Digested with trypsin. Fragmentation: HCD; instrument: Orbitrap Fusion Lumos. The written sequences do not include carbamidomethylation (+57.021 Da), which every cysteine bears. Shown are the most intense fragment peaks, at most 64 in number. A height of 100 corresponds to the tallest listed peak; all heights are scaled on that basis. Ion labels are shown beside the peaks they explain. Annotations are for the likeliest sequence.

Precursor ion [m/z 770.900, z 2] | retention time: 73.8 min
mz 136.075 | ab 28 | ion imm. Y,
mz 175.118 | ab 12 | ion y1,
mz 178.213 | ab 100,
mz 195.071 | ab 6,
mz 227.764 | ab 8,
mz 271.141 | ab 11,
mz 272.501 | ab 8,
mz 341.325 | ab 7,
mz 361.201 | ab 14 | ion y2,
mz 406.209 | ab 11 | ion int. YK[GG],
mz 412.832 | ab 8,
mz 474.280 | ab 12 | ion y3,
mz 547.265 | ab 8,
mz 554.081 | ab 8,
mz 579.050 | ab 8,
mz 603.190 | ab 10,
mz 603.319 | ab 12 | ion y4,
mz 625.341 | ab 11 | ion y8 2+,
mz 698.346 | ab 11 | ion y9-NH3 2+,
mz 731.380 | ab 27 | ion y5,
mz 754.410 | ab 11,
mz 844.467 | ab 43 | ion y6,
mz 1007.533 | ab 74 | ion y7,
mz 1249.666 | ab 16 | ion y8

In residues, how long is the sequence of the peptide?
It contains 11 residues.

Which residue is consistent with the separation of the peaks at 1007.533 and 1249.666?
The step is 242.133; lysine (K) with a diglycine remnant of ubiquitin has residue mass 242.138 and matches it.

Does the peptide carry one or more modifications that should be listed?
Yes, list a diglycine remnant of ubiquitin on K4.

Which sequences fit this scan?
GAYK[GG]YIQELWR - 99%

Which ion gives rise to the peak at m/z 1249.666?
The signal at m/z 1249.666 is annotated y8: the last 8 residues (KYIQELWR), charge 1+.

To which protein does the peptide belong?
Large ribosomal subunit protein eL15 (RPL15, P61313), residues 2 to 12.